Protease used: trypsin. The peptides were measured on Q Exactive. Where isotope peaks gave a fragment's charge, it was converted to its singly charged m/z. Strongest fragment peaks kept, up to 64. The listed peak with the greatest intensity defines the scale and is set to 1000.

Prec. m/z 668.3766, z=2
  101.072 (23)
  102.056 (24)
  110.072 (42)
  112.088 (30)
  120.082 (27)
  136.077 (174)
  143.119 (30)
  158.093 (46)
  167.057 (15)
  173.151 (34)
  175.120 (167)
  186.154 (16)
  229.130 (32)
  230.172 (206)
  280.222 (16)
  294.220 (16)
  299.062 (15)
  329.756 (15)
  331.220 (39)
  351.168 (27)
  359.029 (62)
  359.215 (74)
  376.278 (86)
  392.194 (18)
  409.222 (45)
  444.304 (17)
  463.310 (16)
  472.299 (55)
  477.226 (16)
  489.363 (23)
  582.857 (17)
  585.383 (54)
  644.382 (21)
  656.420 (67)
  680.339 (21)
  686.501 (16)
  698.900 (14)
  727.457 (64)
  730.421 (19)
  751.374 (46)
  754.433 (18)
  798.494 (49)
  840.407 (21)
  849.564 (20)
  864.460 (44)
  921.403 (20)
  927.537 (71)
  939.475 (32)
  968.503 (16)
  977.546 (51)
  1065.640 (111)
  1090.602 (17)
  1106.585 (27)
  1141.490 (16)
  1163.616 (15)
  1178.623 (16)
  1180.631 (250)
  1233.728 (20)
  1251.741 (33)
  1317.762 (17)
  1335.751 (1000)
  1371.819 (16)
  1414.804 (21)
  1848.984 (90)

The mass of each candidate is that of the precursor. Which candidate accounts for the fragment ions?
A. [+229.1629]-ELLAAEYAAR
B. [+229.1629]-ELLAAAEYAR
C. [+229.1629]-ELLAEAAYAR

B, that is, [+229.1629]-ELLAAAEYAR.

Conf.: firm, 99%
Ion assignments: 102.056 is E immonium, 112.088 is R-17 immonium, 136.077 is Y immonium, 158.093 is y1-17, 175.120 is y1, 229.130 is y2-17, 230.172 is whole tag, 331.220 is a1, 359.215 is b1, 392.194 is y3-17, 409.222 is y3, 444.304 is a2, 472.299 is b2, 585.383 is b3, 656.420 is b4, 680.339 is y6, 727.457 is b5, 751.374 is y7, 798.494 is b6, 864.460 is y8, 927.537 is b7, 977.546 is y9, 1090.602 is b8, 1335.751 is precursor